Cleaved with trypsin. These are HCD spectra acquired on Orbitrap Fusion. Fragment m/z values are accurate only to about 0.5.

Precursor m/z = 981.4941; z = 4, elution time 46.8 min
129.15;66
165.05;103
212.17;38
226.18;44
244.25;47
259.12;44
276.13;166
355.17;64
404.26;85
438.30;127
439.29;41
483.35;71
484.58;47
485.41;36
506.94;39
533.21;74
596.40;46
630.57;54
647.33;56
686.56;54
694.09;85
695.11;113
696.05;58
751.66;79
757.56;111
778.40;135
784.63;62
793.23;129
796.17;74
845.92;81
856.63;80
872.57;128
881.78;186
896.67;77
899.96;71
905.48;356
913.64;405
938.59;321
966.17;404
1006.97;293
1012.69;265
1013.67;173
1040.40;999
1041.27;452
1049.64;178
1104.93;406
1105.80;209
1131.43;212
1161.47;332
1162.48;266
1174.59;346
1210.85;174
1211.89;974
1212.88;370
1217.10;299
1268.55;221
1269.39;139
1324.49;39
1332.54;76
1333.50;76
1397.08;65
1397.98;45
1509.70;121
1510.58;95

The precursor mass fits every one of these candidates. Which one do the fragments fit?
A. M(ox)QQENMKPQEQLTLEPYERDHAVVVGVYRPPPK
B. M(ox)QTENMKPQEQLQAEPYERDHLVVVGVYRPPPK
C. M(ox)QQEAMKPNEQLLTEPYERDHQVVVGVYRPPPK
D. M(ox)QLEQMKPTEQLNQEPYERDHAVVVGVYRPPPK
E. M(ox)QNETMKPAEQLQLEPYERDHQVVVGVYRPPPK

A; M(ox)QQENMKPQEQLTLEPYERDHAVVVGVYRPPPK. In terms of matched b and y ions, the counts are 34 for A, 18 for B, 17 for C, 22 for D and 18 for E.

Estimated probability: 99%
Fragment matches:
129.15  y1-18
226.18  y2-18
244.25  y2
259.12  b2-17
276.13  b2
404.26  b3
438.30  y4
439.29  y4 isotope
506.94  y9^2
533.21  b4
647.33  b5
694.09  y18^3
695.11  b11^2
751.66  b12^2
757.56  y6
778.40  b6
845.92  y22^3 or y15^2
856.63  y7
881.78  b21^3
896.67  y8-17
905.48  b22^3
913.64  y8
938.59  b23^3
1006.97  y26^3
1012.69  y9
1013.67  y9 isotope
1040.40  y18^2
1049.64  y27^3
1104.93  y19^2
1161.47  y20^2
1210.85  y11
1211.89  y21^2
1217.10  y31^3
1268.55  y22^2
1332.54  y23^2
1397.08  y24^2
1509.70  y26^2